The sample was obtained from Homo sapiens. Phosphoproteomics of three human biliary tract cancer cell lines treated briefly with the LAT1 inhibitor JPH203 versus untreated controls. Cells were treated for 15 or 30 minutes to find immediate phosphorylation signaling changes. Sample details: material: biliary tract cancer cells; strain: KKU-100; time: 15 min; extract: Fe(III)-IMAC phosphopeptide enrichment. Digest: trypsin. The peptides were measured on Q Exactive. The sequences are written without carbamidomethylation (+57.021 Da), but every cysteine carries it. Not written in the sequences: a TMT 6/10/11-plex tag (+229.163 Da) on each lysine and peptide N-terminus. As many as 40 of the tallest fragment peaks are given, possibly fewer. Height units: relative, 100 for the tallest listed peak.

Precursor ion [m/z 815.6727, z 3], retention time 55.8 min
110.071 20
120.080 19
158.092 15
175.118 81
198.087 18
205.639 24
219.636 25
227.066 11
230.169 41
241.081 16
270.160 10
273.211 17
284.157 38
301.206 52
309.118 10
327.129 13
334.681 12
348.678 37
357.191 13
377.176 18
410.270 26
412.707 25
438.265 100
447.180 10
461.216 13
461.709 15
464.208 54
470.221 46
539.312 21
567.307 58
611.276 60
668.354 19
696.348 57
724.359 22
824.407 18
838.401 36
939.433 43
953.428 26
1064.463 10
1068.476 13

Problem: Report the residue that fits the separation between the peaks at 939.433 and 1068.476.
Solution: The gap amounts to 129.043; the matching residue is glutamate (E) at residue mass 129.043.

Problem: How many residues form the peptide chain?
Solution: 18 residues in total.

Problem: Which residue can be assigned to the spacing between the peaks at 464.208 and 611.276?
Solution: The spacing comes out at 147.068. That corresponds to phenylalanine (F), residue mass 147.068.

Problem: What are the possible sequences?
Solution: AHEEQDEES(+79.97)QDNLFSSDR - 0.99

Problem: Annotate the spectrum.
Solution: H immonium = 110.071 | F immonium = 120.080 | y1-NH3 = 158.092 | y1 = 175.118 | b2(2+) = 219.636 | cleaved tag = 230.169 | a1 = 273.211 | b3(2+) = 284.157 | b1 = 301.206 | b4(2+) = 348.678 | y3 = 377.176 | a2 = 410.270 | b5(2+) = 412.707 | b2 = 438.265 | y4-NH3 = 447.180 | b6-H2O(2+) = 461.216 | b6-NH3(2+) = 461.709 | y4 = 464.208 | b6(2+) = 470.221 | a3 = 539.312 | b3 = 567.307 | y5 = 611.276 | a4 = 668.354 | b4 = 696.348 | y6 = 724.359 | b5 = 824.407 | y7 = 838.401 | b6 = 939.433 | y8 = 953.428 | y9-NH3 = 1064.463 | b7 = 1068.476

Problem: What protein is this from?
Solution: Kinesin-like protein KIF14 (KIF14, Q15058), residues 1284 to 1301.

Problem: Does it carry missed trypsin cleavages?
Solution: Count: 0.